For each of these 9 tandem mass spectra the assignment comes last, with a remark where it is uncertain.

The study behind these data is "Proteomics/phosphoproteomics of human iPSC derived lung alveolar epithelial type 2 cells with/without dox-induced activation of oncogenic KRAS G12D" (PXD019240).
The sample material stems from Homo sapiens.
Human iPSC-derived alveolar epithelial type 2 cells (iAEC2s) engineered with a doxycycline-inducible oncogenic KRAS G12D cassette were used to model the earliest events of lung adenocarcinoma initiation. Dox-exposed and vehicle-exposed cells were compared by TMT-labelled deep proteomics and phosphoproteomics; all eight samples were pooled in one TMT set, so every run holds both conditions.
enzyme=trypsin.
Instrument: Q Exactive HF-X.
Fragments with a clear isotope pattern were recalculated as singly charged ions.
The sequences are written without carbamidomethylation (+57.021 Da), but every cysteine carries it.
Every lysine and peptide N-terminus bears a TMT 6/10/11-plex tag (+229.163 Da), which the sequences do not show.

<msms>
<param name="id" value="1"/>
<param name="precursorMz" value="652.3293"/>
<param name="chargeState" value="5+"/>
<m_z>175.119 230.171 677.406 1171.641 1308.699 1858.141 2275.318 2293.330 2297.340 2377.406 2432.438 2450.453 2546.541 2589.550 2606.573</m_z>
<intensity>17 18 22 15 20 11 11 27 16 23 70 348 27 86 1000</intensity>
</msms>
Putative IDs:
1) KTDYECTGSNATYHGAKGEHTSR: 0.60
2) something unlisted: 0.40
Precursor neutral mass: 3256.610 Da
Ion assignments: 175.119 y1 | 1171.641 y9 | 1308.699 y10 | 230.171 tag ion

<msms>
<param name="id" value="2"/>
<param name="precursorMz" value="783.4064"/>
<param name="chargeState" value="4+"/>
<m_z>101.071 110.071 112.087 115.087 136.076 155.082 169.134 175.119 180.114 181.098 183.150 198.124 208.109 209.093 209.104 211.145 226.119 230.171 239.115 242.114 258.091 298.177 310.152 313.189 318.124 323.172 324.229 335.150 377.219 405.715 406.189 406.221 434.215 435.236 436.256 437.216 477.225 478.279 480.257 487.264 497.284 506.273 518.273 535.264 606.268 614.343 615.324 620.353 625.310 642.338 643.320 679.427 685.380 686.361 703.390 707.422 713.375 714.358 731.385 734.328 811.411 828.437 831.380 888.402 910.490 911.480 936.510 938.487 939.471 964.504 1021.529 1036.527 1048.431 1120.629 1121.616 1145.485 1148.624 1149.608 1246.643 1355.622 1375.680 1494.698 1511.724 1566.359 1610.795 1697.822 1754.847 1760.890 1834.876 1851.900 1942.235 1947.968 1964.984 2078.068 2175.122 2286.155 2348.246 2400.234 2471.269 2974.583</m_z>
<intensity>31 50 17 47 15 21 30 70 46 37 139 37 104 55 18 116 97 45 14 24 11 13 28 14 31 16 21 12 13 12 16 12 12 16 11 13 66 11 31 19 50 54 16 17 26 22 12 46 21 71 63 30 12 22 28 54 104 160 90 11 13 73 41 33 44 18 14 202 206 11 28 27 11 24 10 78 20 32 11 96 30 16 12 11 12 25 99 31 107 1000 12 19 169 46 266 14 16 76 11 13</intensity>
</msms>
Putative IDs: unknown
Precursor neutral mass: 3129.596 Da

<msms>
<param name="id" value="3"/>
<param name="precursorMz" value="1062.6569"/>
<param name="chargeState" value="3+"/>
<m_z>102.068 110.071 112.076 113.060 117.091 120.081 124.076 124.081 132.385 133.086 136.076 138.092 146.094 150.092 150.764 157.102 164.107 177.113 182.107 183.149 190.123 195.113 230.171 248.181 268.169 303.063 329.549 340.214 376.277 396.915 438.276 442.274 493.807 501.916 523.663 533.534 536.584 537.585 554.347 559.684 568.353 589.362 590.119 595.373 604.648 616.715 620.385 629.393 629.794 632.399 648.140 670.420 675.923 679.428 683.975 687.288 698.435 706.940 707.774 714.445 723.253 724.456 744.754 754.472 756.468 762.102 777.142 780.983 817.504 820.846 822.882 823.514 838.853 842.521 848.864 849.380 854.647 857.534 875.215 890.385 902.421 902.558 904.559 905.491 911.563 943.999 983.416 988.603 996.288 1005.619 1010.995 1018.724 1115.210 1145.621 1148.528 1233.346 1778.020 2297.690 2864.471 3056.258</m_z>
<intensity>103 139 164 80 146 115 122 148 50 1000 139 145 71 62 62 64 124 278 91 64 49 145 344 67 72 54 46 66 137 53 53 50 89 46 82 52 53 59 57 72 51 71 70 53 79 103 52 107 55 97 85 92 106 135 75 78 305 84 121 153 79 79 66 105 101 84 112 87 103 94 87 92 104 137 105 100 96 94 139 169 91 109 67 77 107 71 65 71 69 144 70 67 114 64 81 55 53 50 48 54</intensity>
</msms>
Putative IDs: no reliable match
Precursor neutral mass: 3184.949 Da

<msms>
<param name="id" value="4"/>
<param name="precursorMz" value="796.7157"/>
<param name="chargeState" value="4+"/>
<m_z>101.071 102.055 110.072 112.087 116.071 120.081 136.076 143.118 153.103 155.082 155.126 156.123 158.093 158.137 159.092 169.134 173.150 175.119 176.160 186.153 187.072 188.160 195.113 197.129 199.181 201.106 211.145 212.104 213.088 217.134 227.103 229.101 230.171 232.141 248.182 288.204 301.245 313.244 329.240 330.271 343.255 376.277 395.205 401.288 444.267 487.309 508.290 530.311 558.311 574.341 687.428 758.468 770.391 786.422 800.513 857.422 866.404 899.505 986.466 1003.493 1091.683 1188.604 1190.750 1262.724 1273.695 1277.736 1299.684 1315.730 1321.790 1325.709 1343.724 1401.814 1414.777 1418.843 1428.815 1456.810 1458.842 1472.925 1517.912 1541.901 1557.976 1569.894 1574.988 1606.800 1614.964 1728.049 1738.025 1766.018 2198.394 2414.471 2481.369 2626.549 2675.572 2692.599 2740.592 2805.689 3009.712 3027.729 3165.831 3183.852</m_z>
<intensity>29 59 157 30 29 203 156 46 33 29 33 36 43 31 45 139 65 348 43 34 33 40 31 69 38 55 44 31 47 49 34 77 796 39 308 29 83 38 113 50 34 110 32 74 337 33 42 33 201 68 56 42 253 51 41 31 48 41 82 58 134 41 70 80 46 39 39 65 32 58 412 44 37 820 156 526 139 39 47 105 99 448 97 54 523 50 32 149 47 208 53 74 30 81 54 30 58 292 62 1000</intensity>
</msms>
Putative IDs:
1) VDNPDSEKLIPVPMVGFKELLR: 0.99
Mods: only the fixed ones; Elemental formula: C137[13C]12H246N31[15N]3O39S; Calculated monoisotopic mass: 3182.8346 Da; Share of listed intensity explained: 73%; Protein match: Nucleoporin p54 (NUP54, Q7Z3B4); Precursor neutral mass: 3182.834 Da
Ion assignments: 175.119 y1 | 288.204 y2 | 401.288 y3 | 1091.683 y7 | 1190.750 y8 | 1321.790 y9 | 1418.843 y10 | 1517.912 y11 | 1614.964 y12 | 1728.049 y13 | 2198.394 y15 | 2414.471 y17 | 2626.549 y19 | 2740.592 y20 | 329.240 b1 | 444.267 b2 | 558.311 b3 | 770.391 b5 | 857.422 b6 | 986.466 b7 | 1343.724 b8 | 1456.810 b9 | 1569.894 b10 | 1766.018 b12 | 158.093 y1-17 | 1401.814 y10-17 | 1325.709 b8-18 | 301.245 a1 | 530.311 a3 | 1315.730 a8 | 1428.815 a9 | 1541.901 a10 | 1738.025 a12 | 3183.852 precursor | 169.134 int PV-28 | 197.129 int PV | 201.106 int PM-28 | 211.145 int IP | 212.104 int NP | 213.088 int PD | 229.101 int PM | 487.309 int EK | 574.341 int SEK | 687.428 int SEKL | 786.422 int PDSEK | 899.505 int PDSEKL | 102.055 imm. E | 112.087 imm. R-17 | 120.081 imm. F | 230.171 tag ion

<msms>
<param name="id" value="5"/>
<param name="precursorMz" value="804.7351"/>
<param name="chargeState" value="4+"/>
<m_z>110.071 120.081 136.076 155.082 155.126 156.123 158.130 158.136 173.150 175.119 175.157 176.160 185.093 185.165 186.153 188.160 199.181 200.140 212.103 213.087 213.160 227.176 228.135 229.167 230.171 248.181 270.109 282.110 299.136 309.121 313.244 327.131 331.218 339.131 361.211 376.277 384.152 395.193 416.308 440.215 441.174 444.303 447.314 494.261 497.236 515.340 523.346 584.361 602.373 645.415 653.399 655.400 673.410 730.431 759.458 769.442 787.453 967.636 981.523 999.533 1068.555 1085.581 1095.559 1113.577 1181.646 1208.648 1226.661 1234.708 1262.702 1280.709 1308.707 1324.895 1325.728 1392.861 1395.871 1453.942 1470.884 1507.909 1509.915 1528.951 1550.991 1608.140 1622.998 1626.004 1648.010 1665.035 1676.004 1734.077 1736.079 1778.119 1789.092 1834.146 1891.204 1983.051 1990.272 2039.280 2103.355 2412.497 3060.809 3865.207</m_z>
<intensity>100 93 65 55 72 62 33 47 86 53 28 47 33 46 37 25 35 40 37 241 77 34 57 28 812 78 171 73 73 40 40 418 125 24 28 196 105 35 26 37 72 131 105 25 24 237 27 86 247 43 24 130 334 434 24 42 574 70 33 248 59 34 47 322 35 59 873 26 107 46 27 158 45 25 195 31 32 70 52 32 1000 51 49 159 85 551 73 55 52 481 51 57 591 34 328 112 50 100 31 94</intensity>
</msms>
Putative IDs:
1) TLASAGGPDNLVLLNPEKYKAK: 0.99
Mods: only the fixed ones; Elemental formula: C135[13C]16H251N31[15N]4O40; Calculated monoisotopic mass: 3214.9101 Da; Share of listed intensity explained: 78%; Protein match: Alpha-adducin (ADD1, P35611); Precursor neutral mass: 3214.911 Da
Ion assignments: 376.277 y1 | 447.314 y2 | 967.636 y4 | 1324.895 y5 | 1453.942 y6 | 1550.991 y7 | 1665.035 y8 | 1778.119 y9 | 1891.204 y10 | 1990.272 y11 | 2103.355 y12 | 331.218 b1 | 444.303 b2 | 515.340 b3 | 602.373 b4 | 673.410 b5 | 730.431 b6 | 787.453 b7 | 999.533 b9 | 1113.577 b10 | 1226.661 b11 | 1325.728 b12 | 1648.010 y8-17 | 584.361 b4-18 | 655.400 b5-18 | 769.442 b7-18 | 981.523 b9-18 | 1095.559 b10-18 | 1208.648 b11-18 | 1308.707 b12-17 | 416.308 a2 | 645.415 a5 | 759.458 a7 | 1085.581 a10 | 155.082 int GP | 185.093 int PD-28 | 185.165 int LV-28 | 199.181 int LL-28 | 200.140 int NL-28 | 212.103 int NP | 213.087 int PD | 213.160 int LV | 227.176 int LL | 228.135 int NL | 270.109 int GPD | 327.131 int PDN | 384.152 int GPDN | 440.215 int PDNL | 136.076 imm. Y | 230.171 tag ion

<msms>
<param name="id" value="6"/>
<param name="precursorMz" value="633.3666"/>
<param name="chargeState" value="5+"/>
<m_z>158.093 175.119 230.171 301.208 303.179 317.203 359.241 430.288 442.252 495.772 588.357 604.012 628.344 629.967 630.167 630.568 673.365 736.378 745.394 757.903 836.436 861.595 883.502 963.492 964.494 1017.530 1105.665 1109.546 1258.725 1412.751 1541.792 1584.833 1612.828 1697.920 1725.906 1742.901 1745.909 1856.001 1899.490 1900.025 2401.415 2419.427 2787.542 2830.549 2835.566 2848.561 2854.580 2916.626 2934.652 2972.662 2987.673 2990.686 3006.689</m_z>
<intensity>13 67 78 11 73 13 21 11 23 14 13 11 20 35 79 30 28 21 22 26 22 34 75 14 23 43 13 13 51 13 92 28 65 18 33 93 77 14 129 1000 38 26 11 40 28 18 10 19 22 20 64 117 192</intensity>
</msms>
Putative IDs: none found
Precursor neutral mass: 3161.797 Da

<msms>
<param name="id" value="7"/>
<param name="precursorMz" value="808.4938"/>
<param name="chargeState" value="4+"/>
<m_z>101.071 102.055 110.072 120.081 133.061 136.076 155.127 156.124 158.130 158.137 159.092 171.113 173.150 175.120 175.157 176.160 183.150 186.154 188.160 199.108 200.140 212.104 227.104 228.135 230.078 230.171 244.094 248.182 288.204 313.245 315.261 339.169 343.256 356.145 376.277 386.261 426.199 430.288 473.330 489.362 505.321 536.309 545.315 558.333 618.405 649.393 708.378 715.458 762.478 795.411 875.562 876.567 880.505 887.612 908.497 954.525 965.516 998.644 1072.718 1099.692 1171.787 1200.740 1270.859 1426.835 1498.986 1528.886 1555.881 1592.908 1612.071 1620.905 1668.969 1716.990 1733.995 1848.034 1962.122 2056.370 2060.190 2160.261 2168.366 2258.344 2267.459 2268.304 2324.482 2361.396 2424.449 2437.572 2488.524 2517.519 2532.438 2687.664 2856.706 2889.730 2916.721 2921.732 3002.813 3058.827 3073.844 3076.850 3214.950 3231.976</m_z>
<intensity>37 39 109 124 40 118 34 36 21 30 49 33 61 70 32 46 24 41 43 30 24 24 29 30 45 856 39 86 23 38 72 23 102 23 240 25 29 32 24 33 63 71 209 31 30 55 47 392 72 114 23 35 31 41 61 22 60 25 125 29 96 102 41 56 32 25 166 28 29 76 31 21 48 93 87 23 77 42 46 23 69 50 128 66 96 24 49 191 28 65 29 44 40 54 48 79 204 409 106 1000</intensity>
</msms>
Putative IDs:
1) LSDYSIGPNSKLNLVVKPLEK: 0.99
Mods: only the fixed ones; Elemental formula: C137[13C]16H256N30[15N]4O40; Calculated monoisotopic mass: 3229.9461 Da; Share of listed intensity explained: 37%; Protein match: Ubiquitin-like protein 4A (UBL4A, P11441); Precursor neutral mass: 3229.946 Da
Ion assignments: 376.277 y1 | 505.321 y2 | 618.405 y3 | 715.458 y4 | 1072.718 y5 | 1171.787 y6 | 1270.859 y7 | 343.256 b1 | 430.288 b2 | 545.315 b3 | 708.378 b4 | 795.411 b5 | 908.497 b6 | 965.516 b7 | 1620.905 b11 | 1733.995 b12 | 1848.034 b13 | 2060.190 b15 | 315.261 a1 | 880.505 a6 | 1592.908 a11 | 102.055 imm. E | 136.076 imm. Y | 230.171 tag ion

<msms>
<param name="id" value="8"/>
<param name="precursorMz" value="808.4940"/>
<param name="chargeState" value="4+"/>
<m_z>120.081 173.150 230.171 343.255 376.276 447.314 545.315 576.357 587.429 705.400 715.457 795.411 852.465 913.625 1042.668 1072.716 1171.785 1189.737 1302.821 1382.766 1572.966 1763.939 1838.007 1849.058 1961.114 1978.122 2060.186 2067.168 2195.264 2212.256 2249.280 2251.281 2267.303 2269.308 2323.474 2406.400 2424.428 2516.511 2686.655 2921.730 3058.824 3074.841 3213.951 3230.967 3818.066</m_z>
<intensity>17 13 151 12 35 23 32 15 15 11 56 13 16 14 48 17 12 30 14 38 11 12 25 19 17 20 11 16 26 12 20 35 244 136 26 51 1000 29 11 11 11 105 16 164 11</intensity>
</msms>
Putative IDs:
1) LSDYSIGPNSKLNLVVKPLEK: 0.90
Mods: only the fixed ones; Elemental formula: C137[13C]16H256N30[15N]4O40; Calculated monoisotopic mass: 3229.9461 Da; Share of listed intensity explained: 22%; Protein match: Ubiquitin-like protein 4A (UBL4A, P11441); Precursor neutral mass: 3229.947 Da
Ion assignments: 376.276 y1 | 715.457 y4 | 1072.716 y5 | 1171.785 y6 | 2323.474 y15 | 2686.655 y18 | 343.255 b1 | 545.315 b3 | 795.411 b5 | 1961.114 b14 | 2060.186 b15 | 2516.511 b17 | 3230.967 precursor | 230.171 tag ion

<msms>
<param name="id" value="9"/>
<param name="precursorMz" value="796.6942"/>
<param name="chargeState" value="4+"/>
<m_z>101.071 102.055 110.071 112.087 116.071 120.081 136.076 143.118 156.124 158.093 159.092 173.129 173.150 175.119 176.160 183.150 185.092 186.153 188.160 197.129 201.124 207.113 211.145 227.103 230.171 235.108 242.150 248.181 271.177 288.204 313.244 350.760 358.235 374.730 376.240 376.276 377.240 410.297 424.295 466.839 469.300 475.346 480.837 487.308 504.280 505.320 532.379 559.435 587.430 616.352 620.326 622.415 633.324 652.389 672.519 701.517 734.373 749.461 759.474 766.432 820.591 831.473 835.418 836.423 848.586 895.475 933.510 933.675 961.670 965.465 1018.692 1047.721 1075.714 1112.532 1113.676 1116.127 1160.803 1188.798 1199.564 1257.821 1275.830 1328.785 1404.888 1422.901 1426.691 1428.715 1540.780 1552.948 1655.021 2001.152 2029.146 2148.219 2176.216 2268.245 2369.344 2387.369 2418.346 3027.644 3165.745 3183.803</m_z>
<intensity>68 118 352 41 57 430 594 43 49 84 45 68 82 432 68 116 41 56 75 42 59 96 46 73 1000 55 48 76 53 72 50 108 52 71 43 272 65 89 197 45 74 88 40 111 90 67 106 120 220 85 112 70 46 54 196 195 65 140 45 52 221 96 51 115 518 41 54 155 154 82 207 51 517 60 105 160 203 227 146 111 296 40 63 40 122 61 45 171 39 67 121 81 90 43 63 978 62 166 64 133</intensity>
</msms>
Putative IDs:
1) SYYLKPSKMNEFLENFEK: 0.98
Mods: only the fixed ones; Elemental formula: C137[13C]16H235N27[15N]4O39S; Calculated monoisotopic mass: 3182.7497 Da; Share of listed intensity explained: 25%; Protein match: Protein NipSnap homolog 3A (NIPSNAP3A, Q9UFN0); Precursor neutral mass: 3182.748 Da
Ion assignments: 376.276 y1 | 505.320 y2 | 652.389 y3 | 766.432 y4 | 895.475 y5 | 1113.676 b5 | 1655.021 b8 | 2029.146 b11 | 2176.216 b12 | 2418.346 b14 | 487.308 y2-18 | 2001.152 a11 | 2148.219 a12 | 102.055 imm. E | 120.081 imm. F | 136.076 imm. Y | 230.171 tag ion